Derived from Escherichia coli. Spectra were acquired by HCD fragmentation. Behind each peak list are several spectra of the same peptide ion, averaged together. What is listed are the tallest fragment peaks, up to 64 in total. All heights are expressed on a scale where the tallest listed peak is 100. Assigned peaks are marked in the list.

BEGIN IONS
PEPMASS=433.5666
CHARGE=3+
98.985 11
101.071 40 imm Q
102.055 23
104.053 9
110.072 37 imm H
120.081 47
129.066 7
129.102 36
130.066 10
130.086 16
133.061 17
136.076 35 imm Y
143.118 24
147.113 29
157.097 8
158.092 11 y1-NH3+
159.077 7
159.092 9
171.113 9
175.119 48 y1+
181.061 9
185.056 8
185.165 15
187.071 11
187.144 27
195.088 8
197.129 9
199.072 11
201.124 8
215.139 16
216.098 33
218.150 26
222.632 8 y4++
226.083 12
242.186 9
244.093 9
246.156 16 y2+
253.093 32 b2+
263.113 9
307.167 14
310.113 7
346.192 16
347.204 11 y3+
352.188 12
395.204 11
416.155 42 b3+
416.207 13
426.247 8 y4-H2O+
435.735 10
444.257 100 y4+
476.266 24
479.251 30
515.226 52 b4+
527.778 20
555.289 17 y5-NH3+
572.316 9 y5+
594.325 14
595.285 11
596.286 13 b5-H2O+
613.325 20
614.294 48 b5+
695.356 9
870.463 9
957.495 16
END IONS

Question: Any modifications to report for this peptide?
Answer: No, none.

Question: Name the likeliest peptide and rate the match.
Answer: DHYVVIQPTAR
Posterior probability: 0.99

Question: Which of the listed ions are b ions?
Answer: b2, b3, b4 and b5.

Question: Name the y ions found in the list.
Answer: y1, y2, y3, y4 and y5.

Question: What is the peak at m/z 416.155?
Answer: The peak at m/z 416.155 is assigned to b3+, which represents the first 3 residues (DHY), charge 1+.